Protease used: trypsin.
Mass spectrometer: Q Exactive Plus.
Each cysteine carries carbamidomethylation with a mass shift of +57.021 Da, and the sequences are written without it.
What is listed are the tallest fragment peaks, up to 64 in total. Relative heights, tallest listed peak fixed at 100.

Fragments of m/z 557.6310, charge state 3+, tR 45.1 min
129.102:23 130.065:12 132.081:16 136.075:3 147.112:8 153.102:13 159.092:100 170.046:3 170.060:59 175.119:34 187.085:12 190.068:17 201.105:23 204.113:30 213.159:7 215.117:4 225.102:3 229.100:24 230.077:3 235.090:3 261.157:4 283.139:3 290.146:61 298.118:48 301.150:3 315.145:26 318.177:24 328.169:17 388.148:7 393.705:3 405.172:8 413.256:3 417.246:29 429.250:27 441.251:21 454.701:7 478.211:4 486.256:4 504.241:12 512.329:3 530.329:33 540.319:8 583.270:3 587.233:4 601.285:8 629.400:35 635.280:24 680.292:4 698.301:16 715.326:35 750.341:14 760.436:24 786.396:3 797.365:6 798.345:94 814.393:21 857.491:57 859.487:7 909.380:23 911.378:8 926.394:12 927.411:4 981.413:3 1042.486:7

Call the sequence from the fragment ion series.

The uncharged mass of the precursor at m/z 557.6310 (3+) is 1669.871 Da.

Reading from the C-terminal end, the y series starts at water plus a proton (19.018):
y1 147.112: +128.094 = K
y2 261.157: +114.045 = N
y3 318.177: +57.020 = G
y4 417.246: +99.069 = V
y5 530.329: +113.083 = L/I
y6 629.400: +99.071 = V
y7 760.436: +131.036 = M
y8 857.491: +97.055 = P
Spacing between the final y ion and MH+: 813.39 = a gap (residues unknown)

Start at 1.007 (a proton) and follow the b series from the N-terminus:
b? 486.256: +485.249 = a gap (residues unknown)
b? 601.285: +115.029 = D
b? 715.326: +114.041 = N
b? 814.393: +99.067 = V
b? 1042.486: +228.093 = possibly D + L/I, or E + V, or M + P, or N + N (order not shown)

Sequence with mass gaps: <485.249>DNVPMVLVGNK. I and L are not distinguished.

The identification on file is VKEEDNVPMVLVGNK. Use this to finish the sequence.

The gap of 485.249 is VKEE, calculated 485.249.
The peptide's calculated mass is 1669.871 Da.

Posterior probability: 99%
Peak identities:
mz,ion
147.11,y1
261.16,y2
318.18,y3
417.25,y4
530.33,y5
629.40,y6
760.44,y7
857.49,y8
429.25,y8^2
486.26,b4
601.29,b5
715.33,b6
814.39,b7
1042.49,b9
129.10,y1-H2O
583.27,b5-H2O
698.30,b6-NH3
797.37,b7-NH3
786.40,a7
328.17,VPM internal
441.25,PMVL internal
540.32,PMVLV internal